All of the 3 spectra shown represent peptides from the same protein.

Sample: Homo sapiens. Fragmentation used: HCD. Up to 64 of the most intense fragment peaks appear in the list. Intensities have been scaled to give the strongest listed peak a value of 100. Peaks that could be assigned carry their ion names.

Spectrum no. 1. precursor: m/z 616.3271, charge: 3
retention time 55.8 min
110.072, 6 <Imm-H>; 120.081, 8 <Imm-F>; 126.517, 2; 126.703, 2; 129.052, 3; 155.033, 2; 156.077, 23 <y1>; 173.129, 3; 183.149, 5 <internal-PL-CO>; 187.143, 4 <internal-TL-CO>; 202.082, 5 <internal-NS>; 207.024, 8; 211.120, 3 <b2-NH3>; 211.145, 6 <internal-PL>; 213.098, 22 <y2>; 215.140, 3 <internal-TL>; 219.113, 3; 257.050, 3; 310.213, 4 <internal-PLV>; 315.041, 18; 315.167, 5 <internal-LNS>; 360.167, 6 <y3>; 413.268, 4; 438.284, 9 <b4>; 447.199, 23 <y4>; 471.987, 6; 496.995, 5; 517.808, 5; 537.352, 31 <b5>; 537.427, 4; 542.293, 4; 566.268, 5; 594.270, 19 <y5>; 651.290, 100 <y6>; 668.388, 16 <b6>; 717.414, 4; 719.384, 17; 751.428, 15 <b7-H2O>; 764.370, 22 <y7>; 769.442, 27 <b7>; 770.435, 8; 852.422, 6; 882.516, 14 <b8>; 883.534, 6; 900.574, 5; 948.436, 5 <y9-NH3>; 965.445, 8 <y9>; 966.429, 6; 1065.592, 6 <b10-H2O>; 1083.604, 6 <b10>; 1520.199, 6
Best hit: ARPLVMTLNSLGFSFGH
Conf.: 0.99

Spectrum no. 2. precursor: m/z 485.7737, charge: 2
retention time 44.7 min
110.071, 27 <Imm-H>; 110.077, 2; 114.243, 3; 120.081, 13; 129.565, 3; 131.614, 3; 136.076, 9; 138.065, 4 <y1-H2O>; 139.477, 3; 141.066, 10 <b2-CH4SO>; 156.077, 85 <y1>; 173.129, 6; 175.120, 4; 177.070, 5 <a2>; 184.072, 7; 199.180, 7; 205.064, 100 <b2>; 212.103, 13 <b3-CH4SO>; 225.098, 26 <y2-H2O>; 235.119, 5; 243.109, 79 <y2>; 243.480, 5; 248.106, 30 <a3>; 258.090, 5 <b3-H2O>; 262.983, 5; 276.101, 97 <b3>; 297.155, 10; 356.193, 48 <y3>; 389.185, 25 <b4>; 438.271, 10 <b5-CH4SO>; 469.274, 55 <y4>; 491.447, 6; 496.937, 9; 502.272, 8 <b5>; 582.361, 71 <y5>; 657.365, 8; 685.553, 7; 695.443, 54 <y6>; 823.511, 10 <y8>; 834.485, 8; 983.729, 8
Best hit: M[Oxidation]GALLLLSH
Conf.: 0.99

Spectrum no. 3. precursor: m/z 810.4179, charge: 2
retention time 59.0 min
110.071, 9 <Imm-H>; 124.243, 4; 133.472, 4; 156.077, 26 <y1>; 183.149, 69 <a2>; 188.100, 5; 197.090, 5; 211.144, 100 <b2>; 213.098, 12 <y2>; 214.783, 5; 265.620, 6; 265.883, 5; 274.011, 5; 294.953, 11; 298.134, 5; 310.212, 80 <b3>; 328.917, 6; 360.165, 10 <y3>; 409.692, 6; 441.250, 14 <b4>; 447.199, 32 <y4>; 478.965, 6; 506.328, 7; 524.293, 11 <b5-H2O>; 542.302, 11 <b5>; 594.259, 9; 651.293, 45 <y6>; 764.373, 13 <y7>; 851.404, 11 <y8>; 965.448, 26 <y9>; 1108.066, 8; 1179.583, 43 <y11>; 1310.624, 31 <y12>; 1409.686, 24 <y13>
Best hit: PLVMTLNSLGFSFGH
Conf.: 0.99

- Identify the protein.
  Solute carrier family 22 member 12 (SLC22A12, Q96S37).

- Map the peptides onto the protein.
  ARPLVMTLNSLGFSFGH (229-245), PLVMTLNSLGFSFGH (231-245), MGALLLLSH (394-402).

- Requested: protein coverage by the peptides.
  The peptides include 26 of the 553 residues of the protein (5%).